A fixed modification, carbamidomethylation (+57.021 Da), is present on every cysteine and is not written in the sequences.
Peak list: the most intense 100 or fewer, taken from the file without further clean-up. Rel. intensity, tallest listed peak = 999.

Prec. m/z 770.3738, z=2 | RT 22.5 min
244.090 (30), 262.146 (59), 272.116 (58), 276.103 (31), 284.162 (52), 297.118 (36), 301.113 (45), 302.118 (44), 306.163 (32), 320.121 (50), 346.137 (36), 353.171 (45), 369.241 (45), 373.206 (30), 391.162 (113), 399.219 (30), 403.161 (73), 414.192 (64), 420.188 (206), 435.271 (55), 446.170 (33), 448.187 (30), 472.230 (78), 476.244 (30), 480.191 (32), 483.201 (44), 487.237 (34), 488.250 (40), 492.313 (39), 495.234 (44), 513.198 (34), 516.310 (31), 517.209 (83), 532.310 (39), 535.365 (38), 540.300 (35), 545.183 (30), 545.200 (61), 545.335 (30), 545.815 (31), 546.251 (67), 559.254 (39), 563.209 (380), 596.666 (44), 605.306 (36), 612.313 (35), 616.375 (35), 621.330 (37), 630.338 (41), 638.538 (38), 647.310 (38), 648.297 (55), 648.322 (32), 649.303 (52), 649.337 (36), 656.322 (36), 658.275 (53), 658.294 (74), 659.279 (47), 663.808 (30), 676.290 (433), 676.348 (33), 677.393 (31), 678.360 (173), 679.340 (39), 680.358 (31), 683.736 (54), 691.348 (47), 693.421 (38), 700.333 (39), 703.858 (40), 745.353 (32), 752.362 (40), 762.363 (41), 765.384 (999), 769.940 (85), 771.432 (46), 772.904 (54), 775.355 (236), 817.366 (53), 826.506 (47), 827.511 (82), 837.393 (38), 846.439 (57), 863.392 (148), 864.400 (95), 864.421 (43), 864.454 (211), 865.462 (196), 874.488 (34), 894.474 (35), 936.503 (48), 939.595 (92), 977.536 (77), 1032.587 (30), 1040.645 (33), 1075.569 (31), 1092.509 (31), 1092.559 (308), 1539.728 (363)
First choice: N(+0.98)GAGFDIVSGGELFR
P(correct): 99%
Also possible: none in contention
Molecular formula: C68H102N18O23 | Precursor error: -2.3 ppm | Backbone bonds with an ion: 9 of 14 | Source protein: Diaminopimelate decarboxylase (lysA, B2UQ22) | Measured neutral mass: 1538.733 Da | Residues whose order the peaks leave open: N1-A3, G11-E12, L13-R15
Peak annotations:
244.090  b3
301.113  b4
320.121  GFD internal
391.162  AGFD internal
420.188  a5
435.271  y3
448.187  b5
545.200  b6-H2O
563.209  b6
621.330  y5
648.297  a7
658.275  b7-H2O
659.279  b7-H2O isotope
676.290  b7
678.360  y6
703.858  y14-H2O^2
765.384  y7
775.355  b8
846.439  y8-H2O
864.454  y8
865.462  y8 isotope
977.536  y9
1092.559  y10
1539.728  precursor

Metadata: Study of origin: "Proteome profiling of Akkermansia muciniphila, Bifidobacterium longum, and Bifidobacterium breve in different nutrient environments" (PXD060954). Material from Akkermansia muciniphila ATCC BAA-835 was analysed. Sample conditions: strain: ATCC BAA-835; treatment: monoculture; medium: BHI base medium; material: cell pellet; time: 24 h. The digesting enzyme was trypsin. Instrument | timsTOF Pro.